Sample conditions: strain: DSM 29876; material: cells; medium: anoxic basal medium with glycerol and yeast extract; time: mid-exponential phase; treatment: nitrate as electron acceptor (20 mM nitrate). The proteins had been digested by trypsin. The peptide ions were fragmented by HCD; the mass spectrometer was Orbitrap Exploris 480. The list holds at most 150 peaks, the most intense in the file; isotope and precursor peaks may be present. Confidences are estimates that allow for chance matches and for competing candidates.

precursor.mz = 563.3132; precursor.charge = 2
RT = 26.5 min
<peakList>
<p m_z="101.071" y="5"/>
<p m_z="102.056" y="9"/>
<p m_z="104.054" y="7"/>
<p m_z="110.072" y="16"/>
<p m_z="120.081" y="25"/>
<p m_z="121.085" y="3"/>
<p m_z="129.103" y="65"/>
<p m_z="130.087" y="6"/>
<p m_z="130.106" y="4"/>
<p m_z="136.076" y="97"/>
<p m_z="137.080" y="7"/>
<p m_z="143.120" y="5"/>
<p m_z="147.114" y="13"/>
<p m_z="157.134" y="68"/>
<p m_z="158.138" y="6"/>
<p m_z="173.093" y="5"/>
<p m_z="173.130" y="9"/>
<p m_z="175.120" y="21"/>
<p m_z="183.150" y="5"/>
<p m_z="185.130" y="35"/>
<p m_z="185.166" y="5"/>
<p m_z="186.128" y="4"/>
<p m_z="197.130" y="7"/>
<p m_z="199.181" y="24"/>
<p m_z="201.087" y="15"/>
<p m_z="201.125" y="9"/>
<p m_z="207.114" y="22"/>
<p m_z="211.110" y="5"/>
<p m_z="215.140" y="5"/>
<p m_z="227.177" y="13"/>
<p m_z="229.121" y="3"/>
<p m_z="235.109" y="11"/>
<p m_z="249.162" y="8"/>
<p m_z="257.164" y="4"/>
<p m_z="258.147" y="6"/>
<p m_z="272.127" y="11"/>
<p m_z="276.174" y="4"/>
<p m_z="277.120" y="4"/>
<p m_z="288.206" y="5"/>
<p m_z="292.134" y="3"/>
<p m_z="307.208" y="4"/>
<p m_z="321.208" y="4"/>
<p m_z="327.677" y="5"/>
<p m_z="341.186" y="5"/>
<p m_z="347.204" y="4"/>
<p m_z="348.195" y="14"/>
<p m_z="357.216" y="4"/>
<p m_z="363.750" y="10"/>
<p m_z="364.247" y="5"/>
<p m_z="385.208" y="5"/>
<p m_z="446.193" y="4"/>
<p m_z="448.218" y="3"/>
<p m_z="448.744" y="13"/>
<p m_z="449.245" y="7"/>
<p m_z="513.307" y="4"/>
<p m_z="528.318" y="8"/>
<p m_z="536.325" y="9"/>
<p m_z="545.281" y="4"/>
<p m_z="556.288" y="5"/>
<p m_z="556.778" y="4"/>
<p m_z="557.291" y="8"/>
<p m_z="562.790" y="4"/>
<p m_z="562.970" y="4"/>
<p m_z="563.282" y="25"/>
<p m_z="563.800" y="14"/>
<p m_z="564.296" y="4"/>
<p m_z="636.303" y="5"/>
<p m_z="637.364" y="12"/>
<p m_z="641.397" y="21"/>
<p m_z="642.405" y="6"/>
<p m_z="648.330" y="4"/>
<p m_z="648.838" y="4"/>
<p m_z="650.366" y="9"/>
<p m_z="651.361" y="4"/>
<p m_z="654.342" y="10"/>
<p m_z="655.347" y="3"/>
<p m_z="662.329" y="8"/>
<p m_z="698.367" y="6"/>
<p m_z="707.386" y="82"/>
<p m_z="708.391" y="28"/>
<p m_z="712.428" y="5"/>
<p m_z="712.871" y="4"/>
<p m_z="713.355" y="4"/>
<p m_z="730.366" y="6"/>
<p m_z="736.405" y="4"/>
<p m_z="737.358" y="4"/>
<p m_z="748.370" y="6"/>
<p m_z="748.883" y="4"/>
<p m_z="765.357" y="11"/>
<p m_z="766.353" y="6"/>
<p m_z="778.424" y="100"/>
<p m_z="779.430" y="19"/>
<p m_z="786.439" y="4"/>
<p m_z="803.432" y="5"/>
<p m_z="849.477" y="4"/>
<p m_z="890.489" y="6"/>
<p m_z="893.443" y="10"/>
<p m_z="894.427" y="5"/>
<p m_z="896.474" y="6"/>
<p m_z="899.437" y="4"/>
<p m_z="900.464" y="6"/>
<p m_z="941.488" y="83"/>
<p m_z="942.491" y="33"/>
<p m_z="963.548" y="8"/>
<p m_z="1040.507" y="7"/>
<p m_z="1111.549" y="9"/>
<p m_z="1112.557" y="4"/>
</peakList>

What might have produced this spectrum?
ALYAGNFTLR
Conf.: 99%

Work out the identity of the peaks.
- F immonium, 120.081
- F immonium 13C, 121.085
- Y immonium, 136.076
- Y immonium 13C, 137.080
- a2, 157.134
- a2 13C, 158.138
- y1, 175.120
- b2, 185.130
- int. TL-18, 197.130
- int. YA-28, 207.114
- int. TL, 215.140
- int. YA, 235.109
- y2, 288.206
- int. YAG, 292.134
- b3, 348.195
- y4, 536.325
- y5, 650.366
- y6, 707.386
- y6 13C, 708.391
- b7, 737.358
- y7, 778.424
- y7 13C, 779.430
- y8, 941.488
- y8 13C, 942.491
Probable second peptide in the scan: IKKEAAIAEAIAFKETEMQK (4+), giving y1 147.114, y5 636.303, y7 893.443, y8 1040.507, y9 1111.549